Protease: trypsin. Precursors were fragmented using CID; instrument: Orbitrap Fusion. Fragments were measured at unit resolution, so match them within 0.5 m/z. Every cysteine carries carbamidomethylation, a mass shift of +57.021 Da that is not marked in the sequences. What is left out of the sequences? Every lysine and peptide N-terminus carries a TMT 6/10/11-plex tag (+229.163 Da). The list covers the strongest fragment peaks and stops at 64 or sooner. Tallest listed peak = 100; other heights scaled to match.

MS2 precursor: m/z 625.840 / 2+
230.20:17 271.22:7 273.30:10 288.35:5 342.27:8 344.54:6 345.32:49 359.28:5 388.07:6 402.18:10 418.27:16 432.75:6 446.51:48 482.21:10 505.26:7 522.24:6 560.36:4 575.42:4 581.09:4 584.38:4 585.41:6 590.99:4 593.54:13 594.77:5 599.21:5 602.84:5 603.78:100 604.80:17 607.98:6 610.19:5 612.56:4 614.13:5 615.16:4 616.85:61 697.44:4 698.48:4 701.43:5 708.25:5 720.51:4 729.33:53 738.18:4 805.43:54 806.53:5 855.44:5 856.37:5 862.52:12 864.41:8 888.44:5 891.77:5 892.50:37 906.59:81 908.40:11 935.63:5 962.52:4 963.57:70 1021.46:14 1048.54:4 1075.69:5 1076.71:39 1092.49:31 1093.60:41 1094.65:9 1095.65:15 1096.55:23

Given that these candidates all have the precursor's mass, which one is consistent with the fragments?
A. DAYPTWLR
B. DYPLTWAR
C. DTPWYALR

Select C (DTPWYALR). Matches (b and y ions) = 7 for A, 3 for B and 12 for C.

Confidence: confident
Peak labels:
m/z 271.22: y2-NH3
m/z 288.35: y2
m/z 342.27: y3-NH3
m/z 345.32: b1
m/z 359.28: y3
m/z 418.27: a2
m/z 446.51: b2
m/z 616.85: p-H2O++
m/z 701.43: a4
m/z 729.33: b4
m/z 805.43: y6
m/z 806.53: y6 iso1
m/z 892.50: b5
m/z 906.59: y7
m/z 963.57: b6
m/z 1076.71: b7